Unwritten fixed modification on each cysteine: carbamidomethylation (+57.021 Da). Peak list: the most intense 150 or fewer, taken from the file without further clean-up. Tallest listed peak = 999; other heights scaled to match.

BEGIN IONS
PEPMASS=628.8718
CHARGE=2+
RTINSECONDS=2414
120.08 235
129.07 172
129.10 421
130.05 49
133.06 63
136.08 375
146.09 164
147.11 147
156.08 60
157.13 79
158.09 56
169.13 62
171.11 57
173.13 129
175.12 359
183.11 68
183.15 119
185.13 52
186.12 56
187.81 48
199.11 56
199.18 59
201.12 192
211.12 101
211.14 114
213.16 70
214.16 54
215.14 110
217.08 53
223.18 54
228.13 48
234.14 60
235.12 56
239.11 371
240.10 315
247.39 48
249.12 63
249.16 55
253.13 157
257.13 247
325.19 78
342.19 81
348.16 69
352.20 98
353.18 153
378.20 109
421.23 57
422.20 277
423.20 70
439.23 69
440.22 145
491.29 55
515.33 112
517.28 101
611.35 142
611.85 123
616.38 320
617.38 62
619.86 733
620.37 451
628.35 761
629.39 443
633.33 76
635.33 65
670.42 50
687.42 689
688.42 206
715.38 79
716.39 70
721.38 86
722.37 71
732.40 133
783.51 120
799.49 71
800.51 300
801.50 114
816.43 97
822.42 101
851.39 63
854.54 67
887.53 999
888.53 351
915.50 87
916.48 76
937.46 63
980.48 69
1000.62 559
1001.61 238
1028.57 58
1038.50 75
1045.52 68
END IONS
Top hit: QQISLATQLVR
Assignment confidence: near certain, 99%
Formula: C54H97N17O17
Monoisotopic mass: 1255.7248 Da
Bonds covered: 6 of 10
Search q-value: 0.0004
Order not shown by the fragments: S4-L5, Q8-V10
Annotated peaks:
887.53 y8
619.86 p-H2O^2
687.42 y6
1000.62 y9
620.37 p-H2O^2 13C
239.11 b2-H2O
175.12 y1
888.53 y8 13C
616.38 y5
240.10 b2-NH3
257.13 b2
688.42 y6 13C
201.12 int(IS)
353.18 b3-NH3
440.22 b4-NH3
173.13 int(IS-CO)
515.33 y4
352.20 b3-H2O
157.13 int(LA-CO)
213.16 int(LV)
439.23 b4-H2O
183.11 int(IS-H2O)
617.38 y5 13C
158.09 y1-NH3
185.13 int(LA)

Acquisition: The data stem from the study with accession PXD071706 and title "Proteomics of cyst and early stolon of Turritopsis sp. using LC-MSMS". Recorded for this sample: organism: Turritopsis sp; material: early stolon; treatment: mechanical injury. The protease used was trypsin. Mass spectrometer LTQ Orbitrap, fragmentation HCD.